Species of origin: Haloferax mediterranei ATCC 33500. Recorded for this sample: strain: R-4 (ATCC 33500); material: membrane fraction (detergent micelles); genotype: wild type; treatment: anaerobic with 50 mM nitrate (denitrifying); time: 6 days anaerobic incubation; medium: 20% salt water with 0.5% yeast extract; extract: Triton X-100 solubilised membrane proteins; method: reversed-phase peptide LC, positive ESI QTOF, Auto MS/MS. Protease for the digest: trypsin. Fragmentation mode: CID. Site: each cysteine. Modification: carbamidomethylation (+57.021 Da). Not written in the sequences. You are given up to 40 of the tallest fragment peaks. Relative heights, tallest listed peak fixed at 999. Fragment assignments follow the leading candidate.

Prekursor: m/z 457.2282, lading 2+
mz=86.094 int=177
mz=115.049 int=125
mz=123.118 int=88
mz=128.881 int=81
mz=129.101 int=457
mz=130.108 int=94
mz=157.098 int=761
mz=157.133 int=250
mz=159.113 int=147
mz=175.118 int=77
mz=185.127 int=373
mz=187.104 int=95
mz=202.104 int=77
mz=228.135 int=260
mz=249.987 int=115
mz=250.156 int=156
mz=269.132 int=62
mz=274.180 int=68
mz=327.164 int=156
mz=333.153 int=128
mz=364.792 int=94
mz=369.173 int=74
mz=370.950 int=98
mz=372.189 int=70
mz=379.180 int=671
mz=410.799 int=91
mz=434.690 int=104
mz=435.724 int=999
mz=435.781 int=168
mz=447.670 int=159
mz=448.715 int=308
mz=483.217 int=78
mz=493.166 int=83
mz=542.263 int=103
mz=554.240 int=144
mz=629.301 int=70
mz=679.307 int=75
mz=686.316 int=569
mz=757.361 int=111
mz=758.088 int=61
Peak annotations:
mz,ion
175.118,y1
542.263,y4
629.301,y5
686.316,y6
757.361,y7
379.180,y7^2
157.098,b1
228.135,b2
372.189,b4
483.217,b5-H2O
129.101,a1
448.715,precursor-NH3^2
86.094,L/I immonium
Interpretation: [+43.0058]-LAGSEHTR, 85%
Calculated mass: 912.4413 Da
Protein match: ABC transporter substrate-binding protein (dppA, I3R0P6)
Location: 144-151
Order not fixed by the main ion series: E5-T7